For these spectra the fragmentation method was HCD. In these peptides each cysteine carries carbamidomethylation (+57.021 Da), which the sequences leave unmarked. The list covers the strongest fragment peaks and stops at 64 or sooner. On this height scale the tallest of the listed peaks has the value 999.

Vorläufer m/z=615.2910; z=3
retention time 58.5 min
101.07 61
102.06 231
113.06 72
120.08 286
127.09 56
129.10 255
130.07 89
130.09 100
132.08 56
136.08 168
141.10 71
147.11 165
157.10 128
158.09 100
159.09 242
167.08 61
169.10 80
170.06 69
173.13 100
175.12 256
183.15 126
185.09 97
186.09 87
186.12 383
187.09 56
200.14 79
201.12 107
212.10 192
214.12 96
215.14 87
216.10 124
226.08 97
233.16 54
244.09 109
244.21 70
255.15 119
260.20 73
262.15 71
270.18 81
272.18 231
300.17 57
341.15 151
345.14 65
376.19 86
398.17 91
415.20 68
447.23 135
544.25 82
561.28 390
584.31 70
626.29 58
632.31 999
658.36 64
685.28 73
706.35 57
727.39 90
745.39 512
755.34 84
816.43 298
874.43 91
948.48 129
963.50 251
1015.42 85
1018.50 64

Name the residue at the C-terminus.
That is arginine (R).

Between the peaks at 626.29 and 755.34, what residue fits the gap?
The spacing of 129.05 matches glutamate (E), whose residue mass is 129.04.

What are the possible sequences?
1) WLDPNETNEIANANSR: 99%

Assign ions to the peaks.
y1 175.12, y2 262.15, y3 376.19, y4 447.23, y5 561.28, y6 632.31, y7 745.39, y8 874.43, b2 300.17, b3 415.20, b5 626.29, b6 755.34, y1-NH3 158.09, y5-NH3 544.25, y7-H2O 727.39, a2 272.18, internal PNE 341.15, internal NET 345.14, internal PNETNE 685.28, immonium E 102.06, immonium W 159.09

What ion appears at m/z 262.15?
m/z 262.15 is assigned as y2, that is, the last 2 residues (SR), charge 1+.

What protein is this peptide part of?
Large ribosomal subunit protein eL19 (RPL19, P84098), residues 23 to 38.

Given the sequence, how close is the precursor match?
Using the theoretical m/z of 615.2905, one obtains an error of +0.8 ppm.